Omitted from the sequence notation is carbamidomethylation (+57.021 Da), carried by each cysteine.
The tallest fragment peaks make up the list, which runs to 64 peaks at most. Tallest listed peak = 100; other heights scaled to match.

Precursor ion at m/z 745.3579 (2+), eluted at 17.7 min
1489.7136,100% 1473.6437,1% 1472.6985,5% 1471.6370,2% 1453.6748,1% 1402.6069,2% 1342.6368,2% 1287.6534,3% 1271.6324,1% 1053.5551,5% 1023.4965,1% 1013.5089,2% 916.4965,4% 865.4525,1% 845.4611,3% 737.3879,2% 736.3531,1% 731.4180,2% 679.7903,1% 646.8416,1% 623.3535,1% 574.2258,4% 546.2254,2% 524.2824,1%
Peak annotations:
  731.4180 y6+
  845.4611 y7+ +N
  916.4965 y8+ +A
  1053.5551 y9+ +H
  1287.6534 y11+ +SF
  574.2258 b5+
  546.2254 a5+
  736.3531 parent-H2O++
  1489.7136 parent+
ID: SDSFHANGWSLIR 0.90
Mods: none
Elemental formula: C66H96N20O20
Monoisotopic mass: 1488.7110 Da
Cleavages seen: 5 of 12
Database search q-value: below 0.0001
Neutral mass: 1488.701 Da
Residues the ladder does not order: S1-D2, S3-F4, G8-R13

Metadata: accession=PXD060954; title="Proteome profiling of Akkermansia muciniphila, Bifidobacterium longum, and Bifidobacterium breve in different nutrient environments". Sampled organism(s): Akkermansia muciniphila ATCC BAA-835. The sample: strain: ATCC BAA-835; treatment: monoculture; medium: BHI base medium; material: cell pellet; time: 24 h. Enzyme used for proteolysis: trypsin. Instrument: timsTOF Pro.